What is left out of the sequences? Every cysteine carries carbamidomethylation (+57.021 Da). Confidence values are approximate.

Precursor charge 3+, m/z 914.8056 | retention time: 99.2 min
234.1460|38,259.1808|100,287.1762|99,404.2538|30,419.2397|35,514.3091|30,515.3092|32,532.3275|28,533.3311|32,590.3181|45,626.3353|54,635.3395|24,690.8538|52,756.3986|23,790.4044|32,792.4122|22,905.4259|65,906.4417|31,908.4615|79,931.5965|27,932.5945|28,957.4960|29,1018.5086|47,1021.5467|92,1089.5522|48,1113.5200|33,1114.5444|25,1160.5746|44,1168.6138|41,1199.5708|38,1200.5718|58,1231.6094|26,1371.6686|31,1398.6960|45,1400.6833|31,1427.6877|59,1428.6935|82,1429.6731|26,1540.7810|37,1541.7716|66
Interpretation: (-17.03)-QQHFLTGLLFTELAAALDAEGEGISK
Probability correct: 0.99
PTMs: cyclisation to pyroglutamate on the N-terminus
Elemental formula: C124H192N30O40
Error: +1.4 ppm
Explained intensity: 44%
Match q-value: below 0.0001
Interpreted peaks:
y2: 234.1460
y4: 404.2538
y6: 590.3181
b11-H2O 2+: 626.3353
b11 2+: 635.3395
b12-H2O 2+: 690.8538
b13 2+: 756.3986
y8: 790.4044
y9: 905.4259
b8: 908.4615
y10: 1018.5086
b9: 1021.5467
y11: 1089.5522
y12: 1160.5746
b10: 1168.6138
y13: 1231.6094
b12: 1398.6960

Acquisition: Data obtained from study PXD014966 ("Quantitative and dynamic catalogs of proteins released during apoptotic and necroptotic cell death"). Taxonomy: Homo sapiens. Sample details: time: 7 h; method: label-free. The sample was digested using trypsin. Fragmentation method: HCD.